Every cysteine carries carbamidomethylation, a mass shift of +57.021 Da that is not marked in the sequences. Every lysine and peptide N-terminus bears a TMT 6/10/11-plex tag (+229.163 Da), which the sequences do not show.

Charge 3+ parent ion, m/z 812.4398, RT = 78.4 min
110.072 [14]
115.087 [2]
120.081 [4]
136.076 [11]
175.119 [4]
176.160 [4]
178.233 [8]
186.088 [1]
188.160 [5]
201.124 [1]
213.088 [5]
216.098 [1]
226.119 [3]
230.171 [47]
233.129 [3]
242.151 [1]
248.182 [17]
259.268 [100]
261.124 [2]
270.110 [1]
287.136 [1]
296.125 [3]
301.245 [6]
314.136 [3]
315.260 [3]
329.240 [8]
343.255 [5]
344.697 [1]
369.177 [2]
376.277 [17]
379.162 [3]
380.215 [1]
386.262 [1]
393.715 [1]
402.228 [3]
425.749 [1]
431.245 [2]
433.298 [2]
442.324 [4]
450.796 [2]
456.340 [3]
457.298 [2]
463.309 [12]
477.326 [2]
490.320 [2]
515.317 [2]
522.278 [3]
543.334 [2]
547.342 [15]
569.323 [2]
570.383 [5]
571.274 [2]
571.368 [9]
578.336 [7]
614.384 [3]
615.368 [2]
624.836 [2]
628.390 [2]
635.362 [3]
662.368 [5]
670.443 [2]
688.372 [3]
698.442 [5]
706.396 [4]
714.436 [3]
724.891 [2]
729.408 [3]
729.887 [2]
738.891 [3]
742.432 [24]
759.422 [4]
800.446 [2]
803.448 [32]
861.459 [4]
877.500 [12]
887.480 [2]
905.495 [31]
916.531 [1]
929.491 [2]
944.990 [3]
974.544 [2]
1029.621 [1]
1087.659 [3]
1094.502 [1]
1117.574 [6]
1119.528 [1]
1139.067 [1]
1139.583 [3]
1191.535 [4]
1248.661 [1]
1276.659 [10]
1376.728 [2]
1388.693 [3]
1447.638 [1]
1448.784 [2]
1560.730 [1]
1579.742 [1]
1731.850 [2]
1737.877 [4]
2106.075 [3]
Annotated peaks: Imm-Y (136.08), whole tag (230.17), PDT-H2O internal (296.13), PDT internal (314.14), a(1)+ (315.26), b(1)+ (343.26), y(4)-H2O++ (344.70), y(1)+ (376.28), y(5)-NH3++ (393.72), y(5)++ (402.23), b(2)+ (456.34), y(2)+ (463.31), y(7)++ (515.32), b(3)+ (571.37), y(3)+ (578.34), b(4)+ (628.39), y(4)+ (706.40), a(5)+ (714.44), b(5)+ (742.43), y(5)+ (803.45), a(6)+ (877.50), b(6)-H2O+ (887.48), b(6)+ (905.50), y(6)+ (916.53), y(7)+ (1029.62), b(8)+ (1117.57), b(11)-H2O+ (1388.69)
ID: LLDGNYPDTTSLIPQDSK
ID confidence: 0.99
Modified residues: only the fixed ones
Chemical formula: C102[13C]8H177N23[15N]2O36
Monoisotopic mass: 2434.2997 Da
Share of listed intensity explained: 42%
Bond coverage: 14 of 17
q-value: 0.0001
Protein match: Beta sliding clamp (dnaN, P05649)
Order not fixed by the main ion series: P7-D8, T9-S11

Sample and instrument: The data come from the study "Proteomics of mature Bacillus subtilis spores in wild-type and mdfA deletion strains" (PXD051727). Organism(s): Bacillus subtilis PY79. Enzyme used for proteolysis: trypsin. The spectra were recorded on Orbitrap Fusion.